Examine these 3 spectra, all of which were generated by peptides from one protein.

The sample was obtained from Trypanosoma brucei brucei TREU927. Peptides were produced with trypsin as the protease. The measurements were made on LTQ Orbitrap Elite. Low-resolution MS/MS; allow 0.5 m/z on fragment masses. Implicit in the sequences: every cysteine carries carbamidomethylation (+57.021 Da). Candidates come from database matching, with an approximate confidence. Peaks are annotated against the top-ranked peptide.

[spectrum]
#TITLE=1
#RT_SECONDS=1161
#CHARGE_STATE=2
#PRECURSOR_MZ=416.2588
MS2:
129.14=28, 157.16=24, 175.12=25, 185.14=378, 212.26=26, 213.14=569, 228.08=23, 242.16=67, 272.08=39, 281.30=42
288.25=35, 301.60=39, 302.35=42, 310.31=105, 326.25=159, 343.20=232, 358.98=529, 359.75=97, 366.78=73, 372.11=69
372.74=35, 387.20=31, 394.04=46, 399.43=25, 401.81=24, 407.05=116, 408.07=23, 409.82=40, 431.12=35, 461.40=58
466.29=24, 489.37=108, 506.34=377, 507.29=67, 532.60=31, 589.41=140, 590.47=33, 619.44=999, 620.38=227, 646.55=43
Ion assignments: 157.16 -> y1-H2O; 175.12 -> y1; 185.14 -> a2; 213.14 -> b2; 228.08 -> y2-H2O; 310.31 -> y5++; 326.25 -> b3; 343.20 -> y3; 366.78 -> y6++; 407.05 -> precursor-H2O++; 489.37 -> b4; 506.34 -> y4; 507.29 -> y4 M+1; 619.44 -> y5; 620.38 -> y5 M+1
Rank 1: VLLYPAR (near certain)

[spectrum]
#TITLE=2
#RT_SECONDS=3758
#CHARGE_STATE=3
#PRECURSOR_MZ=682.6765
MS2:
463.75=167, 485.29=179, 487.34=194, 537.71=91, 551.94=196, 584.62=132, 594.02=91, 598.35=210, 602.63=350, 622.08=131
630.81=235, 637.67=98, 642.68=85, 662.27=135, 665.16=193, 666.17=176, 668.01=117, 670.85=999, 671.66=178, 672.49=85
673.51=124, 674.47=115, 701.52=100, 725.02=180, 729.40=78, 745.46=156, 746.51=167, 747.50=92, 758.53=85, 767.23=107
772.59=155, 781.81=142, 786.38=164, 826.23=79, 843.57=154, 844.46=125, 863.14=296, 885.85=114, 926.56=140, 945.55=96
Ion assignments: 485.29 -> y3; 487.34 -> b8++; 551.94 -> b9++; 594.02 -> y10++; 598.35 -> y4; 602.63 -> b10++; 630.81 -> b11++; 725.02 -> b13++; 745.46 -> b6; 772.59 -> b14-H2O++; 786.38 -> y6; 843.57 -> y7; 863.14 -> b15++
Rank 1: MRNPFVDLETGTSLYFR (near certain)

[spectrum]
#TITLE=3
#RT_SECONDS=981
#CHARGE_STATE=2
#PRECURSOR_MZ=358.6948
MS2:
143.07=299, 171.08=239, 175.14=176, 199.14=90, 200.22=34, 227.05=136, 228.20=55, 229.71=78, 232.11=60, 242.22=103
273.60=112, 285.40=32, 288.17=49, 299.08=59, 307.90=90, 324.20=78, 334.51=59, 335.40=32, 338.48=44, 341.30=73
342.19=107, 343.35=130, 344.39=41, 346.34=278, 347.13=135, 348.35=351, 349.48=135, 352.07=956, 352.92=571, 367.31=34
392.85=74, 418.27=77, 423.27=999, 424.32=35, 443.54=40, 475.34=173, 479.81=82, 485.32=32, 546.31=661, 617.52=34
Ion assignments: 143.07 -> a2; 171.08 -> b2; 175.14 -> y1; 232.11 -> y2; 242.22 -> b3; 273.60 -> y5++; 299.08 -> b4; 418.27 -> y3; 475.34 -> y4; 485.32 -> b5; 546.31 -> y5
Rank 1: GIAGWGR (near certain)

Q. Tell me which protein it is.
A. Small ribosomal subunit protein uS5 C-terminal domain-containing protein (Tb10.70.0530, Q38AX6).

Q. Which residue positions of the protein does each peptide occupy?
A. MRNPFVDLETGTSLYFR (46-62), GIAGWGR (174-180), VLLYPAR (224-230).

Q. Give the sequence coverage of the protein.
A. Of the 435 residues in the protein, the peptides cover 31, or 7%.